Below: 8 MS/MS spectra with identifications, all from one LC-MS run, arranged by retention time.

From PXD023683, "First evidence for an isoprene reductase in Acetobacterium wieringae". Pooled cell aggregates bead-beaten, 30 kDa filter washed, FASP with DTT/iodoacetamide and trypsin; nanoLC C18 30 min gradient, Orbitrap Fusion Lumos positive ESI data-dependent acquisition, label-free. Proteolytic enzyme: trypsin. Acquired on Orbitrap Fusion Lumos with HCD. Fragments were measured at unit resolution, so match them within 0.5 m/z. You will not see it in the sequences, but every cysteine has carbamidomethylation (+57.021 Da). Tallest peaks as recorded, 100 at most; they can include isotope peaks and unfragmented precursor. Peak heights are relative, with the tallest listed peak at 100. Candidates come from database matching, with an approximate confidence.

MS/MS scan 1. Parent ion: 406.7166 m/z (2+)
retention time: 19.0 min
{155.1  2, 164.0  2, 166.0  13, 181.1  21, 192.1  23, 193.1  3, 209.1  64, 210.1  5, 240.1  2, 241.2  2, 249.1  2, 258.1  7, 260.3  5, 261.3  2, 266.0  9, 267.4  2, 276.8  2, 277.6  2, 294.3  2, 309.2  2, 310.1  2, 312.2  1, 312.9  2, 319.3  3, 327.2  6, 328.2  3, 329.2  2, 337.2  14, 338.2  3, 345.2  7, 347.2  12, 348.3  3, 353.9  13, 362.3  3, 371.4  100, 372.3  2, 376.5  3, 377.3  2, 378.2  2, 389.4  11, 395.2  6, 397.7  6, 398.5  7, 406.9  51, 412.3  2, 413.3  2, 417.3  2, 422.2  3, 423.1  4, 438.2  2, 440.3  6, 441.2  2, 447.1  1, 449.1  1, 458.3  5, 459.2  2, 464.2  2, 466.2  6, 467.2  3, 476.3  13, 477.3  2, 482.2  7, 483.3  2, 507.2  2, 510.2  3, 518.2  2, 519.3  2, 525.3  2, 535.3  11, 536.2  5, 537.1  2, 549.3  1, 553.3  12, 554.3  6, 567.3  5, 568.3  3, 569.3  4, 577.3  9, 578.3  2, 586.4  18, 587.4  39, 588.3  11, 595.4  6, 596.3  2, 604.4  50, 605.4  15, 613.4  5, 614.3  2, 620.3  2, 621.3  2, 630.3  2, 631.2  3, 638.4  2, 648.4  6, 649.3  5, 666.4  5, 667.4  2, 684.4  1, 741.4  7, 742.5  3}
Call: AHQESLK
Confidence: 0.99
Calculated mass: 811.4188 Da
Neutral mass: 811.419 Da
Stretches of unproven order: none
Interpreted peaks: 260.3 y2 | 347.2 y3 | 476.3 y4 | 604.4 y5 | 741.4 y6 | 371.4 y6(2+) | 209.1 b2 | 337.2 b3 | 466.2 b4 | 553.3 b5 | 666.4 b6 | 458.3 y4-H2O | 586.4 y5-H2O | 587.4 y5-NH3 | 192.1 b2-NH3 | 535.3 b5-H2O | 648.4 b6-H2O | 181.1 a2 | 459.2 y4-H2O isotope | 477.3 y4 isotope | 554.3 b5 isotope | 588.3 y5-NH3 isotope | 605.4 y5 isotope | 667.4 b6 isotope | 742.5 y6 isotope

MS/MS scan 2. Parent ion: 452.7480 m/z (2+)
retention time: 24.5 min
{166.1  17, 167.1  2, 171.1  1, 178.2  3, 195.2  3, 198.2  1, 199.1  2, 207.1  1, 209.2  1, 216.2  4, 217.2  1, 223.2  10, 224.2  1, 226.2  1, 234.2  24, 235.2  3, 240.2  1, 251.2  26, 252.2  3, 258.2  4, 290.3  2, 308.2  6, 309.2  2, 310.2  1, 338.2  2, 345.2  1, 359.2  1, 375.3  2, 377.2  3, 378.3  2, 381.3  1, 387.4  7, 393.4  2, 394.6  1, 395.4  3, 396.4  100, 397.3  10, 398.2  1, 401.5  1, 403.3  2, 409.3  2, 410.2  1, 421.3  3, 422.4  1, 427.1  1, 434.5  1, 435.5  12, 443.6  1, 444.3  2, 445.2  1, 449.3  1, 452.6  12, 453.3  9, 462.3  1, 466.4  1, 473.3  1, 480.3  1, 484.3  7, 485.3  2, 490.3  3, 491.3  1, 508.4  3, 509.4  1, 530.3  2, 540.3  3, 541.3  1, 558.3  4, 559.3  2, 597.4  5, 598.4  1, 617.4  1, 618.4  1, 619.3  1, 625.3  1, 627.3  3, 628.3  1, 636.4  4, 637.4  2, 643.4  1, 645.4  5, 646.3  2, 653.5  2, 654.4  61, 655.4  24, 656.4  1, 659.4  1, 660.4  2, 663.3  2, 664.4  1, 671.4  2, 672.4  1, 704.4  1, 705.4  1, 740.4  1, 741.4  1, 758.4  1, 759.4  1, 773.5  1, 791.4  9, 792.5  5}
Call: IHGLSYSK
Confidence: 0.99
Calculated mass: 903.4814 Da
Neutral mass: 903.481 Da
Stretches of unproven order: S7-K8
Interpreted peaks: 234.2 y2 | 397.3 y3 | 484.3 y4 | 597.4 y5 | 654.4 y6 | 791.4 y7 | 396.4 y7(2+) | 251.2 b2 | 308.2 b3 | 421.3 b4 | 508.4 b5 | 216.2 y2-H2O | 636.4 y6-H2O | 403.3 b4-H2O | 490.3 b5-H2O | 223.2 a2 | 398.2 y3 isotope | 422.4 b4 isotope | 485.3 y4 isotope | 491.3 b5-H2O isotope | 509.4 b5 isotope | 598.4 y5 isotope | 655.4 y6 isotope | 792.5 y7 isotope

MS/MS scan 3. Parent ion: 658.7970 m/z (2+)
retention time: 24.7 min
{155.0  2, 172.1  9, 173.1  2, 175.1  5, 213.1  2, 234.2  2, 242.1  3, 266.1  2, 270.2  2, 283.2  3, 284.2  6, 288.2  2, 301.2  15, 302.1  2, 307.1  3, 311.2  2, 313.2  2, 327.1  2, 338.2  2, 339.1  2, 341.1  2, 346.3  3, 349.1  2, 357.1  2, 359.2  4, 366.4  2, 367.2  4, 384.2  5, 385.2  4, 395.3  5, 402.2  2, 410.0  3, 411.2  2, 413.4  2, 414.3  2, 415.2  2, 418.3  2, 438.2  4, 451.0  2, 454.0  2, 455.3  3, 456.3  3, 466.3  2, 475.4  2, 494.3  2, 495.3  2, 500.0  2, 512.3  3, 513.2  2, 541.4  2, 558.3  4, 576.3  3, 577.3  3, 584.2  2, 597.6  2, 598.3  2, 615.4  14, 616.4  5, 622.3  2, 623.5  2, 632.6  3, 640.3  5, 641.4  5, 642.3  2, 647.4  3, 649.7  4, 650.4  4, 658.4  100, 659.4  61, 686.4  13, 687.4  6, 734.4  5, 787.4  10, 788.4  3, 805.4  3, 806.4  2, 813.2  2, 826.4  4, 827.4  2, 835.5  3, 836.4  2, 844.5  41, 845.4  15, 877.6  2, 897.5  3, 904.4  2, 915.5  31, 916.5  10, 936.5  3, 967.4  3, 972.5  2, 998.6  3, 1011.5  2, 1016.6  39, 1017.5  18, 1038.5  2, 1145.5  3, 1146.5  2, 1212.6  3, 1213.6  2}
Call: NGETAGTAGYGYR
Confidence: 0.99
Calculated mass: 1315.5793 Da
Neutral mass: 1315.579 Da
Stretches of unproven order: N1-G2
Interpreted peaks: 175.1 y1 | 338.2 y2 | 395.3 y3 | 558.3 y4 | 615.4 y5 | 686.4 y6 | 787.4 y7 | 844.5 y8 | 915.5 y9 | 1016.6 y10 | 172.1 b2 | 301.2 b3 | 402.2 b4 | 598.3 y5-NH3 | 826.4 y8-H2O | 897.5 y9-H2O | 998.6 y10-H2O | 155.0 b2-NH3 | 283.2 b3-H2O | 284.2 b3-NH3 | 384.2 b4-H2O | 455.3 b5-H2O | 456.3 b5-NH3 | 512.3 b6-H2O | 904.4 b10-H2O | 649.7 precursor-H2O(2+) | 616.4 y5 isotope | 687.4 y6 isotope | 788.4 y7 isotope | 845.4 y8 isotope | 916.5 y9 isotope | 1017.5 y10 isotope

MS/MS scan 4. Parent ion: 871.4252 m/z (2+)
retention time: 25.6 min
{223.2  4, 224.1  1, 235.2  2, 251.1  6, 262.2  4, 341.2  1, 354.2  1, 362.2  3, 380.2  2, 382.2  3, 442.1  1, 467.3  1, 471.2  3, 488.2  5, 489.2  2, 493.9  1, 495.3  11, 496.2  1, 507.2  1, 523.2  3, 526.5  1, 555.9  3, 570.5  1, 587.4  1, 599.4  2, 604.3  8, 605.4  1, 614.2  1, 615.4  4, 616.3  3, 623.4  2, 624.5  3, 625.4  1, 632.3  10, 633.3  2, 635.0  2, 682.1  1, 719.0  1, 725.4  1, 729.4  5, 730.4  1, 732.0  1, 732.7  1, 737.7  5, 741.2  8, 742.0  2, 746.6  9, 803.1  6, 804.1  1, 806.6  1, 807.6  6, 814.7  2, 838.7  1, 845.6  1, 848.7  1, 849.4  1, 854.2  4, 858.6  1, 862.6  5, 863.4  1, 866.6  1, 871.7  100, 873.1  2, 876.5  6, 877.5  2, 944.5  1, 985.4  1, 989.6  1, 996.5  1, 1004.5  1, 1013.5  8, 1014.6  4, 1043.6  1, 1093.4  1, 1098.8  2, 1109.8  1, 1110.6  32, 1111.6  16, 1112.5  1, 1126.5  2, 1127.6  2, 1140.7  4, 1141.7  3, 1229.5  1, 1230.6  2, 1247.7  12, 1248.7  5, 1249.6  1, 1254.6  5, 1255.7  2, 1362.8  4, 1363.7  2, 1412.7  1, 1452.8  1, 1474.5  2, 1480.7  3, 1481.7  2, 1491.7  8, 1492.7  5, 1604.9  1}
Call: HIEDHPHFIQPESR
Confidence: 0.99
Calculated mass: 1740.8332 Da
Neutral mass: 1740.836 Da
Stretches of unproven order: P6-H7, F8-I9, P11-E12, S13-R14
Interpreted peaks: 262.2 y2 | 488.2 y4 | 616.3 y5 | 876.5 y7 | 1110.6 y9 | 555.9 y9(2+) | 1247.7 y10 | 624.5 y10(2+) | 1362.8 y11 | 1491.7 y12 | 746.6 y12(2+) | 1604.9 y13 | 803.1 y13(2+) | 251.1 b2 | 380.2 b3 | 495.3 b4 | 632.3 b5 | 1126.5 b9 | 1254.6 b10 | 1480.7 b12 | 741.2 b12(2+) | 471.2 y4-NH3 | 599.4 y5-NH3 | 858.6 y7-H2O | 1230.6 y10-NH3 | 615.4 y10-H2O(2+) | 362.2 b3-H2O | 614.2 b5-H2O | 223.2 a2 | 467.3 a4 | 604.3 a5 | 1452.8 a12 | 862.6 precursor-H2O(2+) | 489.2 y4 isotope | 496.2 b4 isotope | 633.3 b5 isotope | 877.5 y7 isotope | 1111.6 y9 isotope | 1127.6 b9 isotope | 1248.7 y10 isotope | 1255.7 b10 isotope | 1363.7 y11 isotope | 1481.7 b12 isotope | 1492.7 y12 isotope

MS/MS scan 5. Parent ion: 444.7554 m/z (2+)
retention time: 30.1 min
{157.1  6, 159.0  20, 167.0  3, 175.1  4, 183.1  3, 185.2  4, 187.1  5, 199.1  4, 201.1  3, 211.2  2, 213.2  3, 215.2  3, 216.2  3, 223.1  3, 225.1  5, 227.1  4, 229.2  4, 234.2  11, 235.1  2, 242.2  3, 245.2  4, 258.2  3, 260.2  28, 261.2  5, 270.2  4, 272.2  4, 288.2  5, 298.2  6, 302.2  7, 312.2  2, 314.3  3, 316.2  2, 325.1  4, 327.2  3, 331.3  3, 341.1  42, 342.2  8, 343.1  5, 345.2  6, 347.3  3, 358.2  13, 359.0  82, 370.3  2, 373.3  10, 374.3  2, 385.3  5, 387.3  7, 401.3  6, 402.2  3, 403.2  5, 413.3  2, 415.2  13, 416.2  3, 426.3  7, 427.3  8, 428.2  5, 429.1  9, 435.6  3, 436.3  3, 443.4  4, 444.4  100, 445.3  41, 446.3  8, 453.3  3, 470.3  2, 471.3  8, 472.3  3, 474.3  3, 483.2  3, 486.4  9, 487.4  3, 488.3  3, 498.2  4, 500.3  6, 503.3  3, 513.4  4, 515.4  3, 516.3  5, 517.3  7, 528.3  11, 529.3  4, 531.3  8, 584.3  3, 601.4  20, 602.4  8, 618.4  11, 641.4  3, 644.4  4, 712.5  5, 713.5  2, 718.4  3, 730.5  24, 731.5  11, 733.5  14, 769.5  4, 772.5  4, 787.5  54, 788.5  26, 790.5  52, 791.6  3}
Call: TGEDLIIK
Confidence: 0.99
Calculated mass: 887.4964 Da
Neutral mass: 887.496 Da
Stretches of unproven order: I7-K8
Interpreted peaks: 260.2 y2 | 373.3 y3 | 486.4 y4 | 601.4 y5 | 730.5 y6 | 787.5 y7 | 159.0 b2 | 288.2 b3 | 403.2 b4 | 516.3 b5 | 242.2 y2-H2O | 712.5 y6-H2O | 769.5 y7-H2O | 270.2 b3-H2O | 498.2 b5-H2O | 374.3 y3 isotope | 487.4 y4 isotope | 602.4 y5 isotope | 731.5 y6 isotope | 788.5 y7 isotope

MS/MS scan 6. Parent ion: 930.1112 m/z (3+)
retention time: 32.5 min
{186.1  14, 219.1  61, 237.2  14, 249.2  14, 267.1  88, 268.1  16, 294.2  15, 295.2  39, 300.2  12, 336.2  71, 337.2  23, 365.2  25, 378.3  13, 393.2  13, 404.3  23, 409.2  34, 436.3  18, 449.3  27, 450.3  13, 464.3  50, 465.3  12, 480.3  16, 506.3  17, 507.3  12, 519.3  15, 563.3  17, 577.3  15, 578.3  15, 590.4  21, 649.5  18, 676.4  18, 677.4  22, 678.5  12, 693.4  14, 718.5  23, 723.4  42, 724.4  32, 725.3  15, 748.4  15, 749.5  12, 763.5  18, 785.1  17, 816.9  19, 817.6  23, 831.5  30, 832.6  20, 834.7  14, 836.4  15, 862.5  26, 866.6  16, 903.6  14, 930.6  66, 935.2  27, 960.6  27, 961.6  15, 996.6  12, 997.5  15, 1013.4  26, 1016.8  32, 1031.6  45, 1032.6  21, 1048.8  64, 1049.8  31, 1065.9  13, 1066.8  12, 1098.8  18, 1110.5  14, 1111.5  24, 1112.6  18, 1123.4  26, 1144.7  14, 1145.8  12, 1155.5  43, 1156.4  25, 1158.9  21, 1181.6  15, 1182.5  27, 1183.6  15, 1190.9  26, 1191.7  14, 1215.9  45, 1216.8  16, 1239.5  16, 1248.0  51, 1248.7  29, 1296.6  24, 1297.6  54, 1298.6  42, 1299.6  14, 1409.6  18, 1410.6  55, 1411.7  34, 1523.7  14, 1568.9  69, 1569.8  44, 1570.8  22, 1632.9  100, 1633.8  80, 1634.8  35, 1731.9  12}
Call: YMNANVAGVHVPDEM(+15.99)IAELQADKEK
Confidence: 0.99
Calculated mass: 2787.3208 Da
Neutral mass: 2787.312 Da
Stretches of unproven order: Y1-M2, N5-V6, G8-V9, P12-M15, K23-K25
Interpreted peaks: 404.3 y3 | 519.3 y4 | 590.4 y5 | 718.5 y6 | 831.5 y7 | 960.6 y8 | 1031.6 y9 | 1144.7 y10 | 1632.9 y14 | 816.9 y14(2+) | 1731.9 y15 | 866.6 y15(2+) | 935.2 y16(2+) | 1013.4 y18(2+) | 1048.8 y19(2+) | 1155.5 y21(2+) | 1190.9 y22(2+) | 1248.0 y23(2+) | 295.2 b2 | 409.2 b3 | 480.3 b4 | 693.4 b6 | 577.3 b5-NH3 | 267.1 a2 | 832.6 y7 isotope | 961.6 y8 isotope | 1032.6 y9 isotope | 1145.8 y10 isotope | 1633.8 y14 isotope

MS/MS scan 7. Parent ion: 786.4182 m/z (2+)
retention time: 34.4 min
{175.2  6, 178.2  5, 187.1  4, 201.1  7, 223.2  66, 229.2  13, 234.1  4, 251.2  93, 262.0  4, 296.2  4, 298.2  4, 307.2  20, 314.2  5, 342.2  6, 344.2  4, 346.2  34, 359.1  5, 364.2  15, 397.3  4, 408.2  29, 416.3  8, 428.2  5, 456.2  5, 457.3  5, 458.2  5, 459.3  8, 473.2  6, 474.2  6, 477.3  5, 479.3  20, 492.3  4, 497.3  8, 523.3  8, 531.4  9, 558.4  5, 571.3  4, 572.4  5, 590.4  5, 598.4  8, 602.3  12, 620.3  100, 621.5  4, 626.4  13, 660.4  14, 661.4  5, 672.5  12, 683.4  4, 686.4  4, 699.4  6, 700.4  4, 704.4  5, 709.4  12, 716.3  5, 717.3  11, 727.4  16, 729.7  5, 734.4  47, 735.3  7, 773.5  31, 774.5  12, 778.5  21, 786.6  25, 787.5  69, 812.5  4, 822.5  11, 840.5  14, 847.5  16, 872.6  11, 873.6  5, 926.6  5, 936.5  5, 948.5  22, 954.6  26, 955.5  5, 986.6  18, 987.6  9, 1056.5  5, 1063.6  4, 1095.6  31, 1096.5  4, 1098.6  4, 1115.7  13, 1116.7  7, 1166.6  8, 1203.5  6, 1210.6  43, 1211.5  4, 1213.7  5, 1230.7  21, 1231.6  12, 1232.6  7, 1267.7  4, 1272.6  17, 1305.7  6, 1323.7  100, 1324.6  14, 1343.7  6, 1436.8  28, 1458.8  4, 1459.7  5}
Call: IDIDENVIEDIKR
Confidence: 0.90
Calculated mass: 1570.8203 Da
Neutral mass: 1570.822 Da
Stretches of unproven order: I11-K12
Interpreted peaks: 175.2 y1 | 416.3 y3 | 531.4 y4 | 660.4 y5 | 773.5 y6 | 872.6 y7 | 986.6 y8 | 1115.7 y9 | 1230.7 y10 | 1343.7 y11 | 672.5 y11(2+) | 1458.8 y12 | 229.2 b2 | 342.2 b3 | 457.3 b4 | 1098.6 y9-NH3 | 1213.7 y10-NH3 | 683.4 b6-NH3 | 201.1 a2 | 314.2 a3 | 661.4 y5 isotope | 774.5 y6 isotope | 873.6 y7 isotope | 987.6 y8 isotope | 1116.7 y9 isotope | 1231.6 y10 isotope

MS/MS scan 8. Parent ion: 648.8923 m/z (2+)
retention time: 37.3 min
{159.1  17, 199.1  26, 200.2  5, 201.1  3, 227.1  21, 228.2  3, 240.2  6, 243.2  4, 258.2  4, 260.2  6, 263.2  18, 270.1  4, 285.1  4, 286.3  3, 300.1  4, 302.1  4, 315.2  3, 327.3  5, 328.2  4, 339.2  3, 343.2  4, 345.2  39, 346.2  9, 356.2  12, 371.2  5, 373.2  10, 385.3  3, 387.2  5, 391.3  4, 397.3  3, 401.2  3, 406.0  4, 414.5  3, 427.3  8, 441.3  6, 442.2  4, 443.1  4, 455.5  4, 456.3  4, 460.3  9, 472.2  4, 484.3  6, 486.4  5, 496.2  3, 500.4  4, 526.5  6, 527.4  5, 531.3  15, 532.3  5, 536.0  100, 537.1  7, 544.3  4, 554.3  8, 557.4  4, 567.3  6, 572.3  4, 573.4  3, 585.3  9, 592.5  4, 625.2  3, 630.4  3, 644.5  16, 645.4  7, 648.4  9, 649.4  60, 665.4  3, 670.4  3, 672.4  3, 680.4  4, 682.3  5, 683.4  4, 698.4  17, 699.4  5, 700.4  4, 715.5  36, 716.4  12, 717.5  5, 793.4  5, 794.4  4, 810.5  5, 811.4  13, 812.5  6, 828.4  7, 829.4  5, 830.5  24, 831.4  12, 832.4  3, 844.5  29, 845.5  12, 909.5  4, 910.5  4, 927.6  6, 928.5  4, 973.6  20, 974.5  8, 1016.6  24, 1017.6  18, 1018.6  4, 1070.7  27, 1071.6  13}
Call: LLPEEASAIILK
Confidence: 0.99
Calculated mass: 1295.7701 Da
Neutral mass: 1295.770 Da
Stretches of unproven order: L11-K12
Interpreted peaks: 260.2 y2 | 373.2 y3 | 486.4 y4 | 557.4 y5 | 644.5 y6 | 715.5 y7 | 844.5 y8 | 973.6 y9 | 1070.7 y10 | 536.0 y10(2+) | 227.1 b2 | 811.4 b8 | 243.2 y2-NH3 | 356.2 y3-NH3 | 698.4 y7-NH3 | 793.4 b8-H2O | 199.1 a2 | 554.3 a5 | 645.4 y6 isotope | 699.4 y7-NH3 isotope | 716.4 y7 isotope | 794.4 b8-H2O isotope | 812.5 b8 isotope | 845.5 y8 isotope | 974.5 y9 isotope | 1071.6 y10 isotope